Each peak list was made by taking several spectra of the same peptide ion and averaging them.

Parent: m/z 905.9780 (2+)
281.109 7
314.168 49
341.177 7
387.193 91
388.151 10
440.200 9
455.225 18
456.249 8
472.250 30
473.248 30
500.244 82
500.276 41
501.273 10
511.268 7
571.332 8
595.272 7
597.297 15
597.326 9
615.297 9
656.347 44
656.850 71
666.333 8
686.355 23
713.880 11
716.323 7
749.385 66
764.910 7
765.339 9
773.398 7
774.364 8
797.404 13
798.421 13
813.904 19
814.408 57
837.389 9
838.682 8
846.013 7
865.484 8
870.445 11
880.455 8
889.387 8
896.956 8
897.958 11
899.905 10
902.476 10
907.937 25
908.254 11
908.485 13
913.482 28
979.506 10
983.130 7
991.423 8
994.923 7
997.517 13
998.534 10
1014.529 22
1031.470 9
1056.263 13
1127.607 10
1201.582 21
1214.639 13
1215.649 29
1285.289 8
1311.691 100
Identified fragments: y3 = 387.193, y4 = 500.276, y5 = 686.355, y6 = 814.408, y7 = 913.482, y8 = 1014.529, y9 = 1127.607, y10 = 1214.639, y11^2+ = 656.347, y12^2+ = 749.385, y13^2+ = 813.904, y14^2+ = 870.445, b3 = 314.168, b4 = 500.244, b5 = 597.297, b7 = 797.404, b9 = 997.517, b8-18 = 880.455, b9-18 = 979.506, a4 = 472.250, prec-18^2+ = 896.956, y4 13C = 501.273, y11^2+ 13C = 656.850, b9 13C = 998.534
Peptide matches:
1. ALEWPSLTVQWLPDR (99%)
Modified residues: none
Intensity explained: 59%
Backbone bonds with an ion: 12 of 14
Residues whose order the peaks leave open: P13-R15

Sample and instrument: Sampled organism(s): Zea mays. How were the ions fragmented? By CID.